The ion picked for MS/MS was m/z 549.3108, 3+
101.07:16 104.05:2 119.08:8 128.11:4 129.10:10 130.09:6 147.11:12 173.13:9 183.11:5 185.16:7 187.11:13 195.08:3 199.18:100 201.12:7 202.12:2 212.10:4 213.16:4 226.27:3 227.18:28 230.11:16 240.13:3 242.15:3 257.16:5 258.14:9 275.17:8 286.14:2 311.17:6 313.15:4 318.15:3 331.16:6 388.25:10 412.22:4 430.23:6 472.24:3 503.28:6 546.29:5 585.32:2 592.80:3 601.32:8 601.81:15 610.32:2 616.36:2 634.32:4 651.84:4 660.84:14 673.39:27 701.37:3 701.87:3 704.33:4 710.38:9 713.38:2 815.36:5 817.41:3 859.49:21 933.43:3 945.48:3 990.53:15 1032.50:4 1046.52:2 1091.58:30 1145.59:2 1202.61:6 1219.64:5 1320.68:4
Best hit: LIVTQTMK[Carboxymethyl]GLDIQK
Reliability: 0.75
Competing matches: n/a
Marked peaks:
immonium Q 101.07
immonium M 104.05
y1-18 129.10
y1-17 130.09
y1 147.11
int VT-28 173.13
int VT-18 183.11
int IV-28 185.16
a2 199.18
int VT 201.12
int TQ-28 202.12
int TQ-18 212.10
int IV 213.16
b2 227.18
int TQ 230.11
int IQ 242.15
y2-18 257.16
y2-17 258.14
y2 275.17
int GLD 286.14
int TQT-18 313.15
int MK[Carboxymethyl] 318.15
int TQT 331.16
y3 388.25
int K[Carboxymethyl]GLD 472.24
y4 503.28
y9(2+) 546.29
y10-18(2+) 601.32
y10-17(2+) 601.81
y10(2+) 610.32
y5 616.36
y11-18(2+) 651.84
y11(2+) 660.84
y6 673.39
y12-18(2+) 701.37
y12-17(2+) 701.87
y12(2+) 710.38
y7 859.49
y8 990.53
y9 1091.58
y10-17 1202.61
y10 1219.64
y11 1320.68

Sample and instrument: Proteolytic enzyme: trypsin. Spectra were acquired on Orbitrap Exploris 480.